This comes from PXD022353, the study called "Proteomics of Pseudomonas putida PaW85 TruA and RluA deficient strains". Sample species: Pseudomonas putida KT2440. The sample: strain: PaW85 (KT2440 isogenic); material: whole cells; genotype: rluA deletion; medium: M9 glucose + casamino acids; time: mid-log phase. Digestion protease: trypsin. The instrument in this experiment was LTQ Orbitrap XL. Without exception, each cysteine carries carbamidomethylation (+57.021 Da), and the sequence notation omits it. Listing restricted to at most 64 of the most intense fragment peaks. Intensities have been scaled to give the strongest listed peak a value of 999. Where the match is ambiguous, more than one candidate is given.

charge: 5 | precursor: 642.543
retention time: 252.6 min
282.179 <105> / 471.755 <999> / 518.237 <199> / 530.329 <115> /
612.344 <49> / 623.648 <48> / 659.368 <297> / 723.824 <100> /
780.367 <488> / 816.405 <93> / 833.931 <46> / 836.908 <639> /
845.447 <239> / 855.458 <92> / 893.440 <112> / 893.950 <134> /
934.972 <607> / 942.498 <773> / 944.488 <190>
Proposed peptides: {"MAPHPLFDVEGHDLIITVPLAPWEAALGAK": 0.90}
Mods: none
Calculated mass: 3207.6791 Da
Bonds covered: 9 of 29
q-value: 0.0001
Taxon: Pseudomonas putida
Neutral mass: 3207.679 Da
Residues whose order the peaks leave open: M1-D13, T17-V18, P19-A21, A25-K30
Peak identities: 282.179 (internal PLA), 471.755 (y9++), 530.329 (y6+), 612.344 (y12++), 659.368 (y7+), 723.824 (b13++), 780.367 (b14++), 836.908 (b15++), 845.447 (y8+), 893.440 (b16++), 934.972 (b17-H2O++), 942.498 (y9+)